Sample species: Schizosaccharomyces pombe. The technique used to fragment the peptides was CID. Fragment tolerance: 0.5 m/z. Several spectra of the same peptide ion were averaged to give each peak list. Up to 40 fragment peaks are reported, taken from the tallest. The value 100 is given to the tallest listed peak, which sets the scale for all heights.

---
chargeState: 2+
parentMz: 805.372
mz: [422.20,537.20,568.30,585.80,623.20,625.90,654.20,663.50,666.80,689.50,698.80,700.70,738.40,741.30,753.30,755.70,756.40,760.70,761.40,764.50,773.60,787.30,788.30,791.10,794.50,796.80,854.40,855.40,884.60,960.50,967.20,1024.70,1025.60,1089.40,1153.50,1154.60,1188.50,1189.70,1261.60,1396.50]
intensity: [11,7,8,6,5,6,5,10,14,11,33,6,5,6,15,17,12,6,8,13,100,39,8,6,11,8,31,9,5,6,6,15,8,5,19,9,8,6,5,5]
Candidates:
1) VNAGDEGITSEDM(+15.99)KK (0.99)
Modified residues: oxidation on M13 | Molecular formula: C64H108N18O28S | Explained intensity: 41% | Backbone bonds with an ion: 8 of 14 | Source protein: Iron-sulfur cluster biogenesis chaperone, mitochondrial (ssc1, P22774) | Residues: 622-636 | Residues whose order the peaks leave open: G4-D5, E6-I8, S10-E11, M13-K15
Assignments: 422.20 -> y3; 537.20 -> y4; 753.30 -> y6; 854.40 -> y7; 1153.50 -> y10; 663.50 -> y12^2; 1396.50 -> y13; 698.80 -> y13^2; 755.70 -> y14^2; 756.40 -> b8; 1188.50 -> b12; 625.90 -> y11-18^2; 738.40 -> b8-18; 568.30 -> b6-18 or y10-18^2; 855.40 -> y7+i; 1154.60 -> y10+i; 1189.70 -> b12+i